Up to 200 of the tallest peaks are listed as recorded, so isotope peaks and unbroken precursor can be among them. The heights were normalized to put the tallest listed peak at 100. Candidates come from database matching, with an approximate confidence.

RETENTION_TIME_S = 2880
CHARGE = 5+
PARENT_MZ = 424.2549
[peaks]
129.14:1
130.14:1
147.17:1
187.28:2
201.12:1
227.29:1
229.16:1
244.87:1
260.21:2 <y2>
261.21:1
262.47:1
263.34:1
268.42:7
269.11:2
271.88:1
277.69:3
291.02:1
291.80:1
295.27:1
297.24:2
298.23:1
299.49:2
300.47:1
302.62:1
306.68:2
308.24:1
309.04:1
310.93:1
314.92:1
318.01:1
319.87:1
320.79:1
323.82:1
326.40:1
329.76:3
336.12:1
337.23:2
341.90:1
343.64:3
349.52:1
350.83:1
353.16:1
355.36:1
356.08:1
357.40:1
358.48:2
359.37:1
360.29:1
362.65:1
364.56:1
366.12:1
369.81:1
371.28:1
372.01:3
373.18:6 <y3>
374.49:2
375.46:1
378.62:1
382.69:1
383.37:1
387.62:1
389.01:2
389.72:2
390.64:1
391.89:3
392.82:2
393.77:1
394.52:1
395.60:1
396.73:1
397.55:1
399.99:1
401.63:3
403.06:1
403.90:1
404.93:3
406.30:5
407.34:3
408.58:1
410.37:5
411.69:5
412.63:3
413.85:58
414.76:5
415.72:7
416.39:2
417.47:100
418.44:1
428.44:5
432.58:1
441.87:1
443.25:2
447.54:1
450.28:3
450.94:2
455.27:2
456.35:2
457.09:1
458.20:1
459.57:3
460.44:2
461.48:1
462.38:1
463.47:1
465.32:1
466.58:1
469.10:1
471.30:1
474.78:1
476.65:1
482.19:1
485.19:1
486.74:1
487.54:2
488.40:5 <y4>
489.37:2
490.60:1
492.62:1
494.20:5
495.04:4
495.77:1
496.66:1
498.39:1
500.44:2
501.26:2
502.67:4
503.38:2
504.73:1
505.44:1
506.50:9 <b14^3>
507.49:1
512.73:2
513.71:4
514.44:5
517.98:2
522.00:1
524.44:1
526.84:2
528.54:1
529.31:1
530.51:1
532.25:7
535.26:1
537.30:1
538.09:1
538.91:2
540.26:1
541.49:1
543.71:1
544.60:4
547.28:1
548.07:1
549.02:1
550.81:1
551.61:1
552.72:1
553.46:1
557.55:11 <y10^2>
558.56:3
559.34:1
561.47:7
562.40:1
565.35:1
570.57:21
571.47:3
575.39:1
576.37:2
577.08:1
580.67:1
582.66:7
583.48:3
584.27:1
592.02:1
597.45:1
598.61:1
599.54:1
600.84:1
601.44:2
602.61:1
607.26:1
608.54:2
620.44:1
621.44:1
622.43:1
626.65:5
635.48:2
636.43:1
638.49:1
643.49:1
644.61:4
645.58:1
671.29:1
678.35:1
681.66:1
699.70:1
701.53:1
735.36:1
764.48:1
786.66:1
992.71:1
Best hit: KKPIHLISSSDRPGLDLLK
Match confidence: near certain
Runners-up: none in contention
PTMs: none
Molecular formula: C95H165N27O27
Bonds covered: 5 of 18
Order taken from the database: K1-S9, S10-G14, L18-K19

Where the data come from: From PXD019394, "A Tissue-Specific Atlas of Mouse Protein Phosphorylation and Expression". The sample comes from Mus musculus. Conditions of this sample: run type: fraction series; material: brain; extract: whole proteome, in-gel tryptic digest; fraction: 1. Digestion was done with trypsin. Precursors were fragmented using CID; instrument: LTQ Orbitrap. Fragments were measured at unit resolution, so match them within 0.5 m/z.